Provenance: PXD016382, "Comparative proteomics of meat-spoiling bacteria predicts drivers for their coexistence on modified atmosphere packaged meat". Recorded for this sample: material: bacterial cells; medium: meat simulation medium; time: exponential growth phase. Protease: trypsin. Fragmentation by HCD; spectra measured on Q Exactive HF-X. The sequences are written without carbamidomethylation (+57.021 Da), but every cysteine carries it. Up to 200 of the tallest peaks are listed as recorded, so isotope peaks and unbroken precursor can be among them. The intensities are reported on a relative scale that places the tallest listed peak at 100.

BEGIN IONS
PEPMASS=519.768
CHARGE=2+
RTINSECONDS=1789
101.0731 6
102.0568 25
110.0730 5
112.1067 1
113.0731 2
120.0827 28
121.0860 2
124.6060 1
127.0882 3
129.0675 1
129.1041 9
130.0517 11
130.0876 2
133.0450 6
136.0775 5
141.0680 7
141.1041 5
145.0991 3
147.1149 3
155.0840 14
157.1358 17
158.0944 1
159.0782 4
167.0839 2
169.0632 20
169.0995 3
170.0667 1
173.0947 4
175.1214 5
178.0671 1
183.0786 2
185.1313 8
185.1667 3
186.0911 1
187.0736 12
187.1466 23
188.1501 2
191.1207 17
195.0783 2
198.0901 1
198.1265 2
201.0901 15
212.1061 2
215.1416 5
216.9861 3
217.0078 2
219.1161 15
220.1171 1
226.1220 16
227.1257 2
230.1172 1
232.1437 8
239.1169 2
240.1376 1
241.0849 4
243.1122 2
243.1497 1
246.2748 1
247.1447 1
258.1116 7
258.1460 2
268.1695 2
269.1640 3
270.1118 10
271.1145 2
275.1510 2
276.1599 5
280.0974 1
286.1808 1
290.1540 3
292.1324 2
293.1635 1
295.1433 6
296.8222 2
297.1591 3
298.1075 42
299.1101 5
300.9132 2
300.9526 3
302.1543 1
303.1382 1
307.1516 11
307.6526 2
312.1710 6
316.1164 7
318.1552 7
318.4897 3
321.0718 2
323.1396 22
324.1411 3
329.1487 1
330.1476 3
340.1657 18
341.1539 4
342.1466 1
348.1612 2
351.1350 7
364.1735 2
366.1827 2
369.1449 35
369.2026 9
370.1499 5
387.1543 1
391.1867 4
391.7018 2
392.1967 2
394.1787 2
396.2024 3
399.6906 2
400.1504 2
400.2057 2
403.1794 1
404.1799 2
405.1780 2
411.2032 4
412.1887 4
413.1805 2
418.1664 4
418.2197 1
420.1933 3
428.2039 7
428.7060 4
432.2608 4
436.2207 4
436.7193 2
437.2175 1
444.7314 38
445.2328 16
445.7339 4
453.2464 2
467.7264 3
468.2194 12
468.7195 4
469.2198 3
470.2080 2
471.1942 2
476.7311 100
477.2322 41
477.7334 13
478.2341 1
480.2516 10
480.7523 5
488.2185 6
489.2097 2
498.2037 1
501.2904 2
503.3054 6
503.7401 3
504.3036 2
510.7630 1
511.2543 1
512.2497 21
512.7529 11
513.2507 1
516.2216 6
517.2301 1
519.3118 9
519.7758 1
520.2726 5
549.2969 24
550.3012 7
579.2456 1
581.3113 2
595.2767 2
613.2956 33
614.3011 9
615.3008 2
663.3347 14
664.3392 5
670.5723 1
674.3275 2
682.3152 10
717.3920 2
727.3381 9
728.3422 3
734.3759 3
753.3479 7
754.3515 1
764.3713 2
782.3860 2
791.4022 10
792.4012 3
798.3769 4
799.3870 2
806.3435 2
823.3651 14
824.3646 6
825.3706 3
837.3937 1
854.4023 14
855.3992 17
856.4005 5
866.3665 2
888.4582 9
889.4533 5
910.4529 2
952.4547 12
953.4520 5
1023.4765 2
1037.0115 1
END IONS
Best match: ALTAYQDEK
Posterior probability: 0.90
Calculated mass: 1037.5029 Da
Share of listed intensity explained: 10%
Bonds covered: 6 of 8
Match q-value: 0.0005
Order not fixed by the main ion series: A1-L2, Y5-Q6
Peaks accounted for:
Imm-E: 102.0568
a(2): 157.1358
y(7): 854.4023
y(5): 682.3152
y(1)-H2O: 129.1041
b(2): 185.1313
y(6): 753.3479
Imm-Q: 101.0731
Imm-Y: 136.0775
y(2): 276.1599
y(3): 391.1867
y(1): 147.1149
y(2)-H2O: 258.1460
y(1)-NH3: 130.0876
b(3)-H2O: 268.1695
b(3): 286.1808
y(6) M+1: 754.3515
parent-H2O^2: 510.7630
parent-NH3^2: 511.2543
Further peaks fit a co-eluting peptide: EGEAFAPGANPM(ox)HGR (3+, m/z 519.57): y(1) 175.1214, b(2) 187.0736, y(2) 232.1437, b(3) 316.1164, y(3) 369.2026, b(4) 387.1543, y(5) 613.2956, y(6) 727.3381, y(7) 798.3769, y(8) 855.3992, y(9) 952.4547